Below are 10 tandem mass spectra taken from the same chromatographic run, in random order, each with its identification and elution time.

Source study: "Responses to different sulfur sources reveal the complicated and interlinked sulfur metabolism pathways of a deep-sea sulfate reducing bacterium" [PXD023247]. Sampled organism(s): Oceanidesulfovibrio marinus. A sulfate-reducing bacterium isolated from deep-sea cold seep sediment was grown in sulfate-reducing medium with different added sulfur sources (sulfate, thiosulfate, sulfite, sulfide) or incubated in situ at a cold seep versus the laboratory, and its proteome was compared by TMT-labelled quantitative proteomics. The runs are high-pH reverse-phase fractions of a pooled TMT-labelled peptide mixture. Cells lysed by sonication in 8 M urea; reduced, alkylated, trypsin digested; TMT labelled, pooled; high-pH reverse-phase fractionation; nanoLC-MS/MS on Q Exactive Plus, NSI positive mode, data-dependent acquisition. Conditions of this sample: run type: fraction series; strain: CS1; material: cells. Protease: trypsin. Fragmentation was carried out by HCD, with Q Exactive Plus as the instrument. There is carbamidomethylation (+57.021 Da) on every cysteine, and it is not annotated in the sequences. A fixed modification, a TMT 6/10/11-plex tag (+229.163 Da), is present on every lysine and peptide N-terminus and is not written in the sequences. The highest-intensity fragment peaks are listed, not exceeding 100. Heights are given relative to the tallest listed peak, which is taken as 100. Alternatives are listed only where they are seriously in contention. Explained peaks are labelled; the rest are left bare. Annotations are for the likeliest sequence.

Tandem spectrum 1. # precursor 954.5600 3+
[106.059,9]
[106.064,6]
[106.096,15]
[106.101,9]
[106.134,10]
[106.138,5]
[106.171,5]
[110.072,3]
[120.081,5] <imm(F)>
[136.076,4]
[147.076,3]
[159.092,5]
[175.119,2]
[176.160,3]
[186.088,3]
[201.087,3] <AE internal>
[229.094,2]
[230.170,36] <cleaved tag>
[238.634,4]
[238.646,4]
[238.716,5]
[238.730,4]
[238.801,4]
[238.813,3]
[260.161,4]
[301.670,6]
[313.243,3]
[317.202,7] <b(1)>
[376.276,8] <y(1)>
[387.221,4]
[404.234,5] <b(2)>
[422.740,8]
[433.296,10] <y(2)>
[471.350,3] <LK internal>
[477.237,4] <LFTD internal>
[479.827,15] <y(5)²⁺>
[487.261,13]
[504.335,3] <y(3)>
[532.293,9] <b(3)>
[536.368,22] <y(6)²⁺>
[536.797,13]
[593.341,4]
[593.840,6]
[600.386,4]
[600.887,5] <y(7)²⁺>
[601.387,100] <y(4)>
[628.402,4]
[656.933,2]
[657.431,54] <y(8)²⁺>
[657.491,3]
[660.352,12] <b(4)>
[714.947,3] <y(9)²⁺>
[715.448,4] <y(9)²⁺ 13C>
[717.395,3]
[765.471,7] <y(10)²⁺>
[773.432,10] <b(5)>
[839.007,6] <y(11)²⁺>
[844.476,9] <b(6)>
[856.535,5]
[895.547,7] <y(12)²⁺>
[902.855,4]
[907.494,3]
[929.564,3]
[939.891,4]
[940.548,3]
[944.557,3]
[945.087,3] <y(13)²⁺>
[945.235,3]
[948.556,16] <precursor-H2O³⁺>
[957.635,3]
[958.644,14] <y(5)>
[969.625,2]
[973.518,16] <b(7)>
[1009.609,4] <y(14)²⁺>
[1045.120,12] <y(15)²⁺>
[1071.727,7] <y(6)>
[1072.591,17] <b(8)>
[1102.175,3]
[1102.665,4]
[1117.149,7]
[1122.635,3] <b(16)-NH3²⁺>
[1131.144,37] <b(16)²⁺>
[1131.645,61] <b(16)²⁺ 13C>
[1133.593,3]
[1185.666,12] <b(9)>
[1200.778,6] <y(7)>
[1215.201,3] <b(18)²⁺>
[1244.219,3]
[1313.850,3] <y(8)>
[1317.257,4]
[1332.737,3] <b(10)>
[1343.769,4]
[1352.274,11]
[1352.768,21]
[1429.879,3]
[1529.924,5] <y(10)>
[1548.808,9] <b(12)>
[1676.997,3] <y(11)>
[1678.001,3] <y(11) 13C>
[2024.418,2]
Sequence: SSQQLAEVLFTDLELKPAGK
Chance of being right: 0.99
Other contenders: none found
Retention time: 56.9 min

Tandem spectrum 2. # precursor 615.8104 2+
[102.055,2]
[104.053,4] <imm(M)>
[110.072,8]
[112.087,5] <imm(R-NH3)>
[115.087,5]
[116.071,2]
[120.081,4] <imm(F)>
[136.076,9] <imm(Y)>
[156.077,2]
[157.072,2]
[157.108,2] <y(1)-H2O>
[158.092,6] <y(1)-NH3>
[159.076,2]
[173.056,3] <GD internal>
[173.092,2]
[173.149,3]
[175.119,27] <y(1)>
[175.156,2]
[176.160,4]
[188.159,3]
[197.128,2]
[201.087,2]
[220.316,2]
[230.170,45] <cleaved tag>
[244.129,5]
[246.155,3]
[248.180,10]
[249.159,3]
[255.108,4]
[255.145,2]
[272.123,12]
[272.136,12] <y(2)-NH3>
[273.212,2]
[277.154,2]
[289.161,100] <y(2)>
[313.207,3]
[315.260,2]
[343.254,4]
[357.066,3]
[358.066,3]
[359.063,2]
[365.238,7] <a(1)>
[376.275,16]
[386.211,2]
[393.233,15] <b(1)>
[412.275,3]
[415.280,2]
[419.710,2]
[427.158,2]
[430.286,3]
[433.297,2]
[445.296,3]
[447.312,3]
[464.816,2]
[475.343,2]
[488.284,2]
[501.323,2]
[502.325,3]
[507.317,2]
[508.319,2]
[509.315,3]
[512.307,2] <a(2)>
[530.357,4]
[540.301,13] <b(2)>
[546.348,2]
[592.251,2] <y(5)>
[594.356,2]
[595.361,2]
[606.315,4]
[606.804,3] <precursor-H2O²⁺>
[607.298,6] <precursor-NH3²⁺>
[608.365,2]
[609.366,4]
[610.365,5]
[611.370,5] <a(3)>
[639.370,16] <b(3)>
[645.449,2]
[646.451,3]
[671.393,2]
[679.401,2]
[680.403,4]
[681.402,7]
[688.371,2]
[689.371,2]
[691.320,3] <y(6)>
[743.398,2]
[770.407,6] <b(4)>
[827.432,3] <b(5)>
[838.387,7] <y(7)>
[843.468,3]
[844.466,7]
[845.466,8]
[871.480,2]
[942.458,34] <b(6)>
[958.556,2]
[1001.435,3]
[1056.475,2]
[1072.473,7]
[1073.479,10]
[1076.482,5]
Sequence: YFVMGDNR
Chance of being right: 0.99
Other contenders: none found
Retention time: 31.1 min

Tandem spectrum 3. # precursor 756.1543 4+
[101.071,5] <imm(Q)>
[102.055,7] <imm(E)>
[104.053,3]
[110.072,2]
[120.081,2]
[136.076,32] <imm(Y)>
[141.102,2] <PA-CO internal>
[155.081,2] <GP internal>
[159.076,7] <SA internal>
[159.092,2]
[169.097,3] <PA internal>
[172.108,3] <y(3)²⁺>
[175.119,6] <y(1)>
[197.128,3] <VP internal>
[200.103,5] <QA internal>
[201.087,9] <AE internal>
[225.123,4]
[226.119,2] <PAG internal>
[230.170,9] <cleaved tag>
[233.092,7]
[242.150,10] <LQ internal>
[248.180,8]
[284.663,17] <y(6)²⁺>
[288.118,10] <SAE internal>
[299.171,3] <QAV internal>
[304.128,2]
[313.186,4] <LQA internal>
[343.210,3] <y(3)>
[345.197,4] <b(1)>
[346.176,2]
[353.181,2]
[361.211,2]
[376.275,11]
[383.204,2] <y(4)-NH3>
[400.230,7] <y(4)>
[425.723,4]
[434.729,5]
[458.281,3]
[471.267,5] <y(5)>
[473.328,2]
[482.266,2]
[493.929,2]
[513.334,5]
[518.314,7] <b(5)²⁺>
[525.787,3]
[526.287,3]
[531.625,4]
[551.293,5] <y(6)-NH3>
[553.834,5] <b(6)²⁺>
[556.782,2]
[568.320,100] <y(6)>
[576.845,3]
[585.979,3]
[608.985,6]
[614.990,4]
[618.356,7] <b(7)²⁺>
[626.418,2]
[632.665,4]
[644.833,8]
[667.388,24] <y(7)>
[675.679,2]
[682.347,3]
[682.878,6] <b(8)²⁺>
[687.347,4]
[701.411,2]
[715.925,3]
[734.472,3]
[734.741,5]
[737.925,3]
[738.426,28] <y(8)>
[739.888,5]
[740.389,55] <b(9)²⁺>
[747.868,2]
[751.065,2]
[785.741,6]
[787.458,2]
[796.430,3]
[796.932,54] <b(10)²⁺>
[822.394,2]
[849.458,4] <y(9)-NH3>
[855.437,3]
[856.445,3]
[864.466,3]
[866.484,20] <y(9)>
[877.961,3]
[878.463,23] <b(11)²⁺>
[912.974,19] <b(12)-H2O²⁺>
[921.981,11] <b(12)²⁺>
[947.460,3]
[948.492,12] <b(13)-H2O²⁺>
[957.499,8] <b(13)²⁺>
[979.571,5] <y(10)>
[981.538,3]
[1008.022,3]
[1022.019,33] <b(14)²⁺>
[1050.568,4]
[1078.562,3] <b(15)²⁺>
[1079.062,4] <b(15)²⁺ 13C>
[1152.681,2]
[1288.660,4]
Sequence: DKYGIAEEDLYSAELQAVPAGPAR
Chance of being right: 0.99
Other contenders: none found
Retention time: 44.0 min

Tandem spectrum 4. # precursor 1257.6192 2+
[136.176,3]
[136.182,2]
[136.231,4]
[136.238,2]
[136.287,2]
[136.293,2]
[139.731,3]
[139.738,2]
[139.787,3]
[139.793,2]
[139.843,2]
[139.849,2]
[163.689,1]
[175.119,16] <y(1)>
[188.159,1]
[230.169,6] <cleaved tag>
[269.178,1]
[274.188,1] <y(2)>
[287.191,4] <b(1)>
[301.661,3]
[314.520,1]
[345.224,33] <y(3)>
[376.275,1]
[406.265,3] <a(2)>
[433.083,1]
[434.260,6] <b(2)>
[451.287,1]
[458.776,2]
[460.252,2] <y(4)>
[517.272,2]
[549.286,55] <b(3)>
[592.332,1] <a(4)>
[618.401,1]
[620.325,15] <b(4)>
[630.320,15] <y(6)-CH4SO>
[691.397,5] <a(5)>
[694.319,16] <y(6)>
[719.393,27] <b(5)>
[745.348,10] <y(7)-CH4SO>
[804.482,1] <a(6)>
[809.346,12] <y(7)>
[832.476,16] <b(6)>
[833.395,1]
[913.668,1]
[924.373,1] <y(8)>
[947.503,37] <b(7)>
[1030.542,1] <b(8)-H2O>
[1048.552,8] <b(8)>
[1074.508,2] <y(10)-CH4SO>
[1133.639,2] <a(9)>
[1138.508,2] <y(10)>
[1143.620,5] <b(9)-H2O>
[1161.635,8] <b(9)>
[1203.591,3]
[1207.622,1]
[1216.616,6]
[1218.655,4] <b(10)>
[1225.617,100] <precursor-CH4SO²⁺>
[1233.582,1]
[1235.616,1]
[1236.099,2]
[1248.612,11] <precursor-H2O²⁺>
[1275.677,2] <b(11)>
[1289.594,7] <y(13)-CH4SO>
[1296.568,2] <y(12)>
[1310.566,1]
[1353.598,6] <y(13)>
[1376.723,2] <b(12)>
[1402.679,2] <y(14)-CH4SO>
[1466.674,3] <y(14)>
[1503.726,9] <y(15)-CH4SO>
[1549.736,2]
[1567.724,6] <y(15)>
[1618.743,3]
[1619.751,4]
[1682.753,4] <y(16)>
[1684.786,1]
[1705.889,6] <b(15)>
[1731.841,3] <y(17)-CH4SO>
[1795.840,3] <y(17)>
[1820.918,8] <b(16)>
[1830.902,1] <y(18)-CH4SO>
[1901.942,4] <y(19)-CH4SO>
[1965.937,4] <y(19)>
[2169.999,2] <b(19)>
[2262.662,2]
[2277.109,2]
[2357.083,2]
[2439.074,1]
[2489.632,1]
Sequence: GFDAVIDTIGGTTLDDSM(ox)DAVR
Chance of being right: 0.99
Other contenders: none found
Retention time: 52.0 min

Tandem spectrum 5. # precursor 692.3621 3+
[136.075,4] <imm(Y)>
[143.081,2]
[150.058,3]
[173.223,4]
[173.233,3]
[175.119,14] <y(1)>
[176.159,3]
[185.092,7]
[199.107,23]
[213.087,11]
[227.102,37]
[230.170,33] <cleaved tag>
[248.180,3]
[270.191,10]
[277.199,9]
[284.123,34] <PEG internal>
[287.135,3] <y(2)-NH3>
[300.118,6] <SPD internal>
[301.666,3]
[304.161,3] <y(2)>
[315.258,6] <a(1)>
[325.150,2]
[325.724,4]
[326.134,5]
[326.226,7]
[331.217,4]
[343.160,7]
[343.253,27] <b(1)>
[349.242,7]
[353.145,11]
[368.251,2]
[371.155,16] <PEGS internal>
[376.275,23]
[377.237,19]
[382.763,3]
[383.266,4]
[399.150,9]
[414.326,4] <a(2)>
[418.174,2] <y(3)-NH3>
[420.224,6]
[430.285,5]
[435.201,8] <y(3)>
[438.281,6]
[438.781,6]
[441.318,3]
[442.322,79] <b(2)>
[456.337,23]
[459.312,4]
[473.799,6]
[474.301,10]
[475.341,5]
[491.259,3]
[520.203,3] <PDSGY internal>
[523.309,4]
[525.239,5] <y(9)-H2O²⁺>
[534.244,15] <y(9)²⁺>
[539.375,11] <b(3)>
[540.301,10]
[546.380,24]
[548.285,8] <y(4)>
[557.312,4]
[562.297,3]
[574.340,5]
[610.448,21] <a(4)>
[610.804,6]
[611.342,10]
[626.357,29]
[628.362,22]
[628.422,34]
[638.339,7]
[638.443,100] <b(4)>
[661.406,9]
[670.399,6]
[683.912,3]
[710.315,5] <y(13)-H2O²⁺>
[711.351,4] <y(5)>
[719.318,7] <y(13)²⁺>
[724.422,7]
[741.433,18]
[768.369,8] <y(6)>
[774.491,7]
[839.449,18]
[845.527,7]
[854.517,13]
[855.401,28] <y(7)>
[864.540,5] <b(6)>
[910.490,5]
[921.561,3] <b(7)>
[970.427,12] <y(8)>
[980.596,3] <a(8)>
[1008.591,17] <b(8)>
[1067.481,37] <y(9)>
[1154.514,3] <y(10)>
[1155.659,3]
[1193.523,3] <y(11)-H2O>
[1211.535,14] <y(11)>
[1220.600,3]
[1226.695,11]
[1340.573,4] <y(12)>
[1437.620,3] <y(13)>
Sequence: LVPVPEGSPDSGYIMER
Chance of being right: 0.99
Other contenders: none found
Likely interfering peptide: FYAIDAVK [z=2] - 376.275 -> y(1); 475.341 -> y(2); 540.301 -> b(2); 546.380 -> y(3); 611.342 -> b(3); 661.406 -> y(4); 724.422 -> b(4); 774.491 -> y(5); 839.449 -> b(5); 845.527 -> y(6); 910.490 -> b(6)
Retention time: 44.3 min

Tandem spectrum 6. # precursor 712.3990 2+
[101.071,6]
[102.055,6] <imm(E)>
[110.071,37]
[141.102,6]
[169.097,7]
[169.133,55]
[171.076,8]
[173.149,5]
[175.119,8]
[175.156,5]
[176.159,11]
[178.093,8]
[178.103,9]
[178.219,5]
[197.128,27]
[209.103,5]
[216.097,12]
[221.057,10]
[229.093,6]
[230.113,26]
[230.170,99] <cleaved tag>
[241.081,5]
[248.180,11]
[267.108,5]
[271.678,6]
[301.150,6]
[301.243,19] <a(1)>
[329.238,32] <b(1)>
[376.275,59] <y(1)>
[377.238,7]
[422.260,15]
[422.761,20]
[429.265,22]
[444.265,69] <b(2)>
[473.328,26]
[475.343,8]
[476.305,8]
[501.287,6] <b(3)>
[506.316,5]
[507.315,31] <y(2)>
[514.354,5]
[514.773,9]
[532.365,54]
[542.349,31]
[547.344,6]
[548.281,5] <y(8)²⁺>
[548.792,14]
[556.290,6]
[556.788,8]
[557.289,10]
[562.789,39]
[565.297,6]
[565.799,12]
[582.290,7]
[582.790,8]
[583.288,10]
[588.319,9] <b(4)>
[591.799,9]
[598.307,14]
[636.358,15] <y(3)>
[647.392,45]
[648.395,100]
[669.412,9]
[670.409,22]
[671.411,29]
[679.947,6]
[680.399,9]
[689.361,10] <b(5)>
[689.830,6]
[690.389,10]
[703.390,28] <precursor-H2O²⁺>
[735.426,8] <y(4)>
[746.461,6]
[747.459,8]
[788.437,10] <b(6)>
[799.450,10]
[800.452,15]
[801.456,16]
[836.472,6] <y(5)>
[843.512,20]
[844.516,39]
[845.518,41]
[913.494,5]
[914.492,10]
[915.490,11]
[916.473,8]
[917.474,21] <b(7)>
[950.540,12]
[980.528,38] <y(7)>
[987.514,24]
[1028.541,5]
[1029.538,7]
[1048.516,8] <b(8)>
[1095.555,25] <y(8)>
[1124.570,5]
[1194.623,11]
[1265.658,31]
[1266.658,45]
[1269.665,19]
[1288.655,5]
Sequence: VDGSTVEMK
Chance of being right: 0.99
Other contenders: none found
Retention time: 25.8 min

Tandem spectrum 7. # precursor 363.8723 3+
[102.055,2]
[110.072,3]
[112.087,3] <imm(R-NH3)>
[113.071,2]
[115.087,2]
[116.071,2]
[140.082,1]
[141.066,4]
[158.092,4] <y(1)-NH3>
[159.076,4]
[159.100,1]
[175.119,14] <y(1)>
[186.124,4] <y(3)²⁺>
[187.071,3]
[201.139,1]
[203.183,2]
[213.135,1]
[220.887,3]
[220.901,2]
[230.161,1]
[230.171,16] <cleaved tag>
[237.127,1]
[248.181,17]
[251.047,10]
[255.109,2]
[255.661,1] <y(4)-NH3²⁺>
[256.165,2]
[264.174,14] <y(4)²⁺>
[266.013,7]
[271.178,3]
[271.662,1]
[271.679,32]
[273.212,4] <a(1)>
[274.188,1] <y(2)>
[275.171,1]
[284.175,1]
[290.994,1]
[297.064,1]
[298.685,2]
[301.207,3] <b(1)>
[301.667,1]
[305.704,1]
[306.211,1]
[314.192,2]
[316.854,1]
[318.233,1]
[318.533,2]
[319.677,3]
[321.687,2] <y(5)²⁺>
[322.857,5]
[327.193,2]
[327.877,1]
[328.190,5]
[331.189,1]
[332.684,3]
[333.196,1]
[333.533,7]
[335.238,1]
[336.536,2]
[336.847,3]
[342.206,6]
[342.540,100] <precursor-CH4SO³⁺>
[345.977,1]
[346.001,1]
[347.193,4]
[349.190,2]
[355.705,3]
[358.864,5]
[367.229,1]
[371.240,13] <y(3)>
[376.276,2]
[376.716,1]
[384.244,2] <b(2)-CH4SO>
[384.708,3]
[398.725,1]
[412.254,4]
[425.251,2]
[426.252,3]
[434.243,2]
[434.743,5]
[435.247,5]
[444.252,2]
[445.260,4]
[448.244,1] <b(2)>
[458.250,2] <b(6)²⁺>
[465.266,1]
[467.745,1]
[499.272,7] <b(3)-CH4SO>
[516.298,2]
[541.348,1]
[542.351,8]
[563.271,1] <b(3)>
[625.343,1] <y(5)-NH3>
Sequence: AM(ox)DRPVR
Chance of being right: 0.99
Other contenders: none found
Retention time: 5.6 min

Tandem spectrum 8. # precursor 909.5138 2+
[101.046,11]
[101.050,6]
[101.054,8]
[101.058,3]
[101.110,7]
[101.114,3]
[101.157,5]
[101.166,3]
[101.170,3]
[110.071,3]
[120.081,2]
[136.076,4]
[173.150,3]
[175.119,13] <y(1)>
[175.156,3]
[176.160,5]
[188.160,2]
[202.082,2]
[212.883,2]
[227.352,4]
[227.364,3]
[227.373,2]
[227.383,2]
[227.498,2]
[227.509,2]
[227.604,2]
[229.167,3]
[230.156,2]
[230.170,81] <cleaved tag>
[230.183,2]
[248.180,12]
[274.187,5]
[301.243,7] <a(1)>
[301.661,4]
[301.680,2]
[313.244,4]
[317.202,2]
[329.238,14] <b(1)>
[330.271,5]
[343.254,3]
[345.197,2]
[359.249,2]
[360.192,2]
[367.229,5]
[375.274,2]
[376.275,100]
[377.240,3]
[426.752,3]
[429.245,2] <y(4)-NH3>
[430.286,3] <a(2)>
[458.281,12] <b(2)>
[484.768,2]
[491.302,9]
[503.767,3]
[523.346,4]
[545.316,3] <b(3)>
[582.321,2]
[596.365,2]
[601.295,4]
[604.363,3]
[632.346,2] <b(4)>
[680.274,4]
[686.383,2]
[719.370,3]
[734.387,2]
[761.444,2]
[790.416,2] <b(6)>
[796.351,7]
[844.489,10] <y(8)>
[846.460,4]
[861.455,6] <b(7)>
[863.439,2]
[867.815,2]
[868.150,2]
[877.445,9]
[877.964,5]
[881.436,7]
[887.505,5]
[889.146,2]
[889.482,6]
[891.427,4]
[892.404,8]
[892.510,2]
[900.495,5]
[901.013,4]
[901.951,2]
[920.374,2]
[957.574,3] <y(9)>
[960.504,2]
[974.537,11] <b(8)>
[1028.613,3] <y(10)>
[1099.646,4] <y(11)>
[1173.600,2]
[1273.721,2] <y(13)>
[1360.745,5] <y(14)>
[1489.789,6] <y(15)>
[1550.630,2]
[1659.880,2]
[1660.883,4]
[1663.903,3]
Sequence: VESSSAALPTSITGIR
Chance of being right: 0.99
Other contenders: none found
Retention time: 38.7 min

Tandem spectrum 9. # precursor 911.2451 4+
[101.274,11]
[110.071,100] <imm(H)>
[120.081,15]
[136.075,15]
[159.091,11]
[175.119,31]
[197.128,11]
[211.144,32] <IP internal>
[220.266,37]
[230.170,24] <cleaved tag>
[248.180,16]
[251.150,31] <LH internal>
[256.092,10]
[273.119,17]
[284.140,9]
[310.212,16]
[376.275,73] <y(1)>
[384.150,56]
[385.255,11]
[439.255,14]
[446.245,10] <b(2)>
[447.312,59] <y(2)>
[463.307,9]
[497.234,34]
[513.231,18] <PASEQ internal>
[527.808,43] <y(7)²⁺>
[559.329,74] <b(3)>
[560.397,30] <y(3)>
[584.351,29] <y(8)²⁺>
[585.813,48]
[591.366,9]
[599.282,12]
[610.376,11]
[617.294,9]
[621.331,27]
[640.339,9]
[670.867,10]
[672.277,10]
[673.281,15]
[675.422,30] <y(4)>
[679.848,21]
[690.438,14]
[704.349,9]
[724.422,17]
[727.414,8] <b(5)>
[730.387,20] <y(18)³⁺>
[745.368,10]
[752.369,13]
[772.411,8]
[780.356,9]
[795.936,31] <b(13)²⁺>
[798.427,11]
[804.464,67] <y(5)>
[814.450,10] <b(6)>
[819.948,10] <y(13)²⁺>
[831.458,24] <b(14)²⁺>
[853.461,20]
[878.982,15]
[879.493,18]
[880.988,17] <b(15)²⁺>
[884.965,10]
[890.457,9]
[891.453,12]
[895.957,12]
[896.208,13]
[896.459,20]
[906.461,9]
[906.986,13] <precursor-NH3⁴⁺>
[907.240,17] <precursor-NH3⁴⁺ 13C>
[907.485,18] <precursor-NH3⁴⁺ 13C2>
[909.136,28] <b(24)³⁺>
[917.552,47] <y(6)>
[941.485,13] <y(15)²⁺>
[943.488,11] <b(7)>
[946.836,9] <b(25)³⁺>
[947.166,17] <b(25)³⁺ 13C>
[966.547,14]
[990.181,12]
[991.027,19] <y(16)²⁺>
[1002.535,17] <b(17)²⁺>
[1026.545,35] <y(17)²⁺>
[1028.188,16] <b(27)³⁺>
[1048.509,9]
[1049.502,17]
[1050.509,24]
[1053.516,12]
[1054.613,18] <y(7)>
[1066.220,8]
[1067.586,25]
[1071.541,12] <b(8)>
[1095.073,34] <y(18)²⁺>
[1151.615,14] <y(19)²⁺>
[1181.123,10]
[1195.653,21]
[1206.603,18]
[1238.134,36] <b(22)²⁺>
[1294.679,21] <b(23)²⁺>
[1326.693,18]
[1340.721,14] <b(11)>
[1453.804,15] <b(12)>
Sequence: DTIPASEQVAVLHAVNEGALDDIHLEDIAK
Chance of being right: 0.99
Other contenders: none found
Retention time: 51.7 min

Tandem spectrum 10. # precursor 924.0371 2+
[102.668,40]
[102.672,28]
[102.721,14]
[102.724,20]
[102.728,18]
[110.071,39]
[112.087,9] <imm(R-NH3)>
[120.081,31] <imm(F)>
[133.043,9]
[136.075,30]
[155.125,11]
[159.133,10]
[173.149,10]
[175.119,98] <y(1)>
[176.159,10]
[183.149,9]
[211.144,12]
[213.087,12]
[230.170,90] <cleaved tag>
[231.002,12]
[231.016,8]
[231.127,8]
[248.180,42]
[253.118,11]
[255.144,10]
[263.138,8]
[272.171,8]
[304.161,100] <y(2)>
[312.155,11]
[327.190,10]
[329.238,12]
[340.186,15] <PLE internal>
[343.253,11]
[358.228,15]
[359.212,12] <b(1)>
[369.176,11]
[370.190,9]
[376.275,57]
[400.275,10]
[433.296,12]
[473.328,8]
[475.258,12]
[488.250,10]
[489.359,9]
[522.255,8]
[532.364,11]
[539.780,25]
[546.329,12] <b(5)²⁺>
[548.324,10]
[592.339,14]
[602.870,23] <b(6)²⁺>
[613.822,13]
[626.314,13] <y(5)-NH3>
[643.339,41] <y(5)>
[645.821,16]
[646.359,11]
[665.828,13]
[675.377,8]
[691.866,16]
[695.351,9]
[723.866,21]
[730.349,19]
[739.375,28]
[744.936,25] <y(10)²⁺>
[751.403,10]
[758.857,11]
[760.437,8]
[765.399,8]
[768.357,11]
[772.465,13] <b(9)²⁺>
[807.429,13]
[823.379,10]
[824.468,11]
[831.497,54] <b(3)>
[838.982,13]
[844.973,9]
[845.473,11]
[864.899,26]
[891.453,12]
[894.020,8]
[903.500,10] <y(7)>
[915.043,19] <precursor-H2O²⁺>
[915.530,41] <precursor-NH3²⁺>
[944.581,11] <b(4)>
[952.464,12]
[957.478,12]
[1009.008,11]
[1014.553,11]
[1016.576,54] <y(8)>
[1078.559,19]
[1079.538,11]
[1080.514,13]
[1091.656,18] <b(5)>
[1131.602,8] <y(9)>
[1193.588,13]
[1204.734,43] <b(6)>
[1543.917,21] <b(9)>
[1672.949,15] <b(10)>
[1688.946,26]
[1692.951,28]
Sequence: EKDIFIPLEER
Chance of being right: 0.99
Other contenders: none found
Retention time: 41.8 min